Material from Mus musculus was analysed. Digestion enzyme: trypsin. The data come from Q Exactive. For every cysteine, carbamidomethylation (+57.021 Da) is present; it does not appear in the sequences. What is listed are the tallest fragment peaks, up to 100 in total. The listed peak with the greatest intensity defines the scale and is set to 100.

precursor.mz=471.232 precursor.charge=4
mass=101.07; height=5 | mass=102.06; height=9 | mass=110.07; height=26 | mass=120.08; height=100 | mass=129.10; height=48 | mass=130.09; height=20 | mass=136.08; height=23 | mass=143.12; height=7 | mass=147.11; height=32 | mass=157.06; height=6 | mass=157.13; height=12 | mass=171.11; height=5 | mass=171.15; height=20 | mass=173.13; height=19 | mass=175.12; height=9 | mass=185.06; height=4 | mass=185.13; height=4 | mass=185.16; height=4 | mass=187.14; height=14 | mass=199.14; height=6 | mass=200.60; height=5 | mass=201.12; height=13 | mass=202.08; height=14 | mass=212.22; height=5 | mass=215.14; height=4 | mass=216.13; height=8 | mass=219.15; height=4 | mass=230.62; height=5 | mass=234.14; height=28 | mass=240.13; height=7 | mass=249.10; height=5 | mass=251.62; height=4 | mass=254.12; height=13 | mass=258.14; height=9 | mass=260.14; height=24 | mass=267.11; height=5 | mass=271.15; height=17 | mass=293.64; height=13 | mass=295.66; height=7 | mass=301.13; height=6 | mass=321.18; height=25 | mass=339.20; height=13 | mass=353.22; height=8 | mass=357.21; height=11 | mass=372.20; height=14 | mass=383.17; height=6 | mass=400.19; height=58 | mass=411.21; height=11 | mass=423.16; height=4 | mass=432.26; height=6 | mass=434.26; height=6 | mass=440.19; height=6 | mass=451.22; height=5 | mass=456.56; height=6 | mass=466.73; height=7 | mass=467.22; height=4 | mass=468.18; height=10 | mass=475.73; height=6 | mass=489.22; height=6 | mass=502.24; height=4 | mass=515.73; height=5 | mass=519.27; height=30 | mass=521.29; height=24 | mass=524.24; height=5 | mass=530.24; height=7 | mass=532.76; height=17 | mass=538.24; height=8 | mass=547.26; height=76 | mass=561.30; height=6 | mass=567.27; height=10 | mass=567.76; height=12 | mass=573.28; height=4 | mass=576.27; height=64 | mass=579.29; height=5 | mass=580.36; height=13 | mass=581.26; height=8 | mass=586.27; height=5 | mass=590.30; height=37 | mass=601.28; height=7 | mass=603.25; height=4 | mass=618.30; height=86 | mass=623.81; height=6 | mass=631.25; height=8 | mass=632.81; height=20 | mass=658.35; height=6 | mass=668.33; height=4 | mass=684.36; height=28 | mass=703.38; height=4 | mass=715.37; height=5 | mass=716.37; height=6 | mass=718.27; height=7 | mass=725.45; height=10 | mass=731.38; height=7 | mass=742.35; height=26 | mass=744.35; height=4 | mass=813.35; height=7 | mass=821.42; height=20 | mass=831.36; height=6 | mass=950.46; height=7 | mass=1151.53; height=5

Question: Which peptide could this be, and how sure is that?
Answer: NREFALSNEHYSLSSK (high)

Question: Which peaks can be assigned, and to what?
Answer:
Imm-E 102.06
Imm-H 110.07
Imm-F 120.08
y1-18 129.10
y1-17 130.09
Imm-Y 136.08
y1 147.11
internal AL-28 157.13
internal LS-28 173.13
internal AL 185.13
b3^2 200.60
internal LS 201.12
internal SN 202.08
y2-18 216.13
y2 234.14
internal EH-18 249.10
b2-17 254.12
internal EH 267.11
b2 271.15
internal HY 301.13
y3 321.18
a3 372.20
b3-17 383.17
b3 400.19
y7^2 411.21
y4 434.26
y8-17^2 467.22
internal SNEH 468.18
y8^2 475.73
a4 519.27
y5 521.29
y9-17^2 524.24
b4-17 530.24
y9^2 532.76
b4 547.26
y10-18^2 567.27
y10-17^2 567.76
y10^2 576.27
a5 590.30
b5-17 601.28
b5 618.30
y11-18^2 623.81
y11^2 632.81
y12^2 668.33
y6 684.36
b6 731.38
y7 821.42
y8 950.46
y10 1151.53